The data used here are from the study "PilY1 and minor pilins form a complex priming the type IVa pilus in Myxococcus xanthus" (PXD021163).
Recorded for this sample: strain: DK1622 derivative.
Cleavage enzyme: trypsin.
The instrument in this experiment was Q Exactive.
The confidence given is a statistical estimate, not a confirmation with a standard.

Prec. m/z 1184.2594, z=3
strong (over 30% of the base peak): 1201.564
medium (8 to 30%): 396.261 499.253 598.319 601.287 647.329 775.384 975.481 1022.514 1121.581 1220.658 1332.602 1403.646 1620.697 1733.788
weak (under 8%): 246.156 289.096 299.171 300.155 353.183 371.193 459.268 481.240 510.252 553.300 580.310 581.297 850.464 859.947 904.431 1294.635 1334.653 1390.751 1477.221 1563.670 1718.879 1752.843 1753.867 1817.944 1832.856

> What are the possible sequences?
EAVAQVPGLKPEDIGDVVLGC(+57.02)AMPEAEQGMNVAR [0.90]

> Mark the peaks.
246.16: y2
459.27: y4
647.33: y6
775.38: y7
904.43: y8
975.48: y9
1201.56: y11
601.29: y11²⁺
1332.60: y12
1403.65: y13
1563.67: y14
1620.70: y15
1733.79: y16
1832.86: y17
1477.22: y28²⁺
300.16: b3
371.19: b4
499.25: b5
598.32: b6
1718.88: b17
859.95: b17²⁺
1817.94: b18
353.18: b4-H2O
481.24: b5-H2O
580.31: b6-H2O
581.30: b6-NH3
289.10: internal GC(+57.02)A
299.17: internal VAQ
396.26: internal PGLK

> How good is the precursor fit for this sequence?
The calculated m/z comes out at 1184.2495, for an error of +8.4 ppm.

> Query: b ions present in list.
b3, b4, b5, b6, b17 and b18.

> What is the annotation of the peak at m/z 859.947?
The peak at m/z 859.947 is the ion b17²⁺, which here means the first 17 residues (EAVAQVPGLKPEDIGDV), charge 2+.